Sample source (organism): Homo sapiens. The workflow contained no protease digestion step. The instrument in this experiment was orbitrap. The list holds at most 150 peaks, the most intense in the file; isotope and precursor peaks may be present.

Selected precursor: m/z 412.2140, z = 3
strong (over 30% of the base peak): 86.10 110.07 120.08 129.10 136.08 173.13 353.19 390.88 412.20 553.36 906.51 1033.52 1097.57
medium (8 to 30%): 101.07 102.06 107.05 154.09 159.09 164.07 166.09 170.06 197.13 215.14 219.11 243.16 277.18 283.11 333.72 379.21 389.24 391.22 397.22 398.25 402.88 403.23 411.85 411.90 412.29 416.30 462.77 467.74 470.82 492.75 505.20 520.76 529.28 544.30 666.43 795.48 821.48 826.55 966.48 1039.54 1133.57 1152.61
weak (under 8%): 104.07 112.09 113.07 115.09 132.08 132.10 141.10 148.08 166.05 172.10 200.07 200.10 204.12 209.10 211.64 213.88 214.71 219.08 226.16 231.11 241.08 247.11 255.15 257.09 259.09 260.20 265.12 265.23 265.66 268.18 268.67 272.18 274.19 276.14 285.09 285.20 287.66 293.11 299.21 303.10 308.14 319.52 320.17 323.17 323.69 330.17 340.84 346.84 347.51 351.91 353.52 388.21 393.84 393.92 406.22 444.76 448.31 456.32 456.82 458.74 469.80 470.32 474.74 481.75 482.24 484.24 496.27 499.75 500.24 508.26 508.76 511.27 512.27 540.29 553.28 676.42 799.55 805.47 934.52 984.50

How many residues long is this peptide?
It contains 9 residues.

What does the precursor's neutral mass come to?
That works out to 1233.620 Da: (m/z − 1.00728) × 3.

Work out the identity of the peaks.
- y(1) +L, 132.10
- y(2) +K, 260.20
- y(3) +R, 416.30
- y(4) +H, 553.36
- y(4)++, 277.18
- y(5)++ +I, 333.72
- y(6) +E, 795.48
- y(6)++, 398.25
- y(7)++ +E, 462.77
- y(8)++ +Y, 544.30
- y(4)-NH3++, 268.67
- y(6)-H2O++, 389.24
- y(7)-H2O, 906.51
- b(2)-CH4SO, 247.11
- b(4)-CH4SO, 505.20
- b(8)-CH4SO, 1039.54
- a(2), 283.11
- p-CH4SO+++, 390.88
- imm(L/I), 86.10
- imm(E), 102.06
- imm(H), 110.07
- imm(R-NH3), 112.09
- imm(Y), 136.08
- p-CH4SO+++ M+1, 391.22

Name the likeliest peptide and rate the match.
M[+15.9949]YEEIHRKL
How sure: confident
Not ruled out: none found

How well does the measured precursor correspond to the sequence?
Taking 412.2131 as the calculated m/z, the error equals +2.1 ppm.

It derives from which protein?
COP9 signalosome complex subunit 1 (GPS1, Q13098), residues 90 to 98.

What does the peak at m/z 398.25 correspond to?
m/z 398.25, ion y(6)++, the last 6 residues (EIHRKL), charge 2+.

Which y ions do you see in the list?
y1, y2, y3, y4, y5, y6, y7 and y8.